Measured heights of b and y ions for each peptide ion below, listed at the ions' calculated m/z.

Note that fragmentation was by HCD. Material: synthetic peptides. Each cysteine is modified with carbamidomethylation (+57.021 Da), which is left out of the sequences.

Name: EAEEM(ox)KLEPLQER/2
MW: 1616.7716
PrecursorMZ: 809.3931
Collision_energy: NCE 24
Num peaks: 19
175.119 16 y1+
304.162 12 y2+
432.220 8 y3+
459.172 8 b4+
580.311 28 y9++
606.208 8 b5+
642.357 100 y5+
644.832 16 y10++
709.353 28 y11++
734.303 8 b6+
744.872 24 y12++
771.400 56 y6+
847.387 20 b7+
884.484 56 y7+
976.429 48 b8+
1012.579 20 y8+
1159.614 16 y9+
1314.625 8 b11+
1443.667 8 b12+

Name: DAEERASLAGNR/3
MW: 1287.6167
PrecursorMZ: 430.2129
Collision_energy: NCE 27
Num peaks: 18
175.119 3 y1+
187.071 15 b2+
209.114 2 y4++
289.162 1 y2+
316.114 1 b3+
346.183 20 y3+
380.167 1 b7++
417.220 34 y4+
422.741 5 y8++
487.262 36 y9++
551.784 100 y10++
587.302 9 y11++
601.258 2 b5+
617.337 3 y6+
672.295 2 b6+
688.374 2 y7+
759.327 9 b7+
872.411 4 b8+

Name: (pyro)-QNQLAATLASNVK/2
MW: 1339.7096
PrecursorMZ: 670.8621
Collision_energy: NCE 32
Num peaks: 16
147.113 5 y1+
226.082 12 b2+
246.181 3 y2+
354.141 100 b3+
360.224 5 y3+
447.256 14 y4+
467.225 38 b4+
518.293 16 y5+
538.262 19 b5+
609.299 4 b6+
631.377 12 y6+
710.347 2 b7+
732.425 24 y7+
803.462 45 y8+
874.499 37 y9+
987.583 6 y10+